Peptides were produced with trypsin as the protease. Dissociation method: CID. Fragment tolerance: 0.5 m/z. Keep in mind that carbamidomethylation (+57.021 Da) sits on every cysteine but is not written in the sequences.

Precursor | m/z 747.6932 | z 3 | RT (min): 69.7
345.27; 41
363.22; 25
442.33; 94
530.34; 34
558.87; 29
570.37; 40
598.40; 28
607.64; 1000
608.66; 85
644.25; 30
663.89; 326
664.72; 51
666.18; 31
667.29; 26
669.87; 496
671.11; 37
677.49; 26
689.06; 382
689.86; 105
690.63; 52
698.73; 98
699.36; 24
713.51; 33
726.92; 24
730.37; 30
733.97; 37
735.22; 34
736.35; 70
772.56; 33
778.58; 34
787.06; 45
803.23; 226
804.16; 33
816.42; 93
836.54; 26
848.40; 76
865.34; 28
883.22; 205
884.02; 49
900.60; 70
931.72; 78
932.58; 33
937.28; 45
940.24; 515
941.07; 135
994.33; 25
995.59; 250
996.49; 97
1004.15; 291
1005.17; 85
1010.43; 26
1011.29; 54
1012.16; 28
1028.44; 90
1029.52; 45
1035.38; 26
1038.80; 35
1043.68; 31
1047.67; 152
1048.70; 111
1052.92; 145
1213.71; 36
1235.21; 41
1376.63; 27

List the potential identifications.
FSQNCDIYPGKDFVQPPTK (99%)

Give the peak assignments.
363.22 → b3
442.33 → y4
558.87 → y10^2
570.37 → y5
607.64 → y11^2
663.89 → y17-H2O^3
669.87 → y17^3
689.06 → y12^2
698.73 → y18^3
713.51 → b12^2
787.06 → b13^2
803.23 → y14^2
816.42 → y7
836.54 → b14^2
848.40 → b7-NH3
865.34 → b7
883.22 → y15^2
900.60 → b15^2
940.24 → y16^2
1004.15 → y17^2
1010.43 → b8-H2O
1028.44 → b8
1029.52 → b8 isotope
1047.67 → y18^2
1213.71 → y11
1376.63 → y12